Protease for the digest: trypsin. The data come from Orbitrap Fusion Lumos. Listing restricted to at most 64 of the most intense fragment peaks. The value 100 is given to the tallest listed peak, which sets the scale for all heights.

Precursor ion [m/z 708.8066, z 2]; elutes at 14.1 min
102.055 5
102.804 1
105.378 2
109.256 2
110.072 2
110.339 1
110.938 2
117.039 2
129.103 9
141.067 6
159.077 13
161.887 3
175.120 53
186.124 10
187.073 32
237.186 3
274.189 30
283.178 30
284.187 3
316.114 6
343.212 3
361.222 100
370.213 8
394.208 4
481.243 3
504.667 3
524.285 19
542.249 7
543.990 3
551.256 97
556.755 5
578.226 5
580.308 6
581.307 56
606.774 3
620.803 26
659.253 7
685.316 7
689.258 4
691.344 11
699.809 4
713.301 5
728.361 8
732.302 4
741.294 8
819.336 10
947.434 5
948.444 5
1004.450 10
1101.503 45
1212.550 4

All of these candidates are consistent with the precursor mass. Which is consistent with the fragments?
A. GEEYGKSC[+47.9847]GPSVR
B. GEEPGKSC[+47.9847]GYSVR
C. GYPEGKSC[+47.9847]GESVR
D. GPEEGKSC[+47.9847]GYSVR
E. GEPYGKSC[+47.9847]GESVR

The answer is B, GEEPGKSC[+47.9847]GYSVR. Matched b and y ions: 7 for A, 14 for B, 3 for C, 10 for D and 4 for E.

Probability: 90%
Marked peaks:
| m/z | ion |
|---|---|
| 175.12 | y1 +R |
| 274.19 | y2 +V |
| 361.22 | y3 +S |
| 524.29 | y4 +Y |
| 581.31 | y5 +G |
| 732.30 | y6 +C[+47.9847] |
| 819.34 | y7 +S |
| 947.43 | y8 +K |
| 1004.45 | y9 +G |
| 1101.50 | y10 +P |
| 551.26 | y10++ |
| 187.07 | b2 +GE |
| 316.11 | b3 +E |
| 685.32 | b7 |
| 343.21 | y3-H2O |
| 542.25 | y10-H2O++ |
| 606.77 | y11-H2O++ |
| 159.08 | a2 |
| 699.81 | p-H2O++ |
| 186.12 | internal-GK |
| 283.18 | internal-PGK |
| 370.21 | internal-PGKS |
| 578.23 | internal-PGKSC[+47.9847]G |
| 102.06 | Imm-E |
| 948.44 | y8 isotope |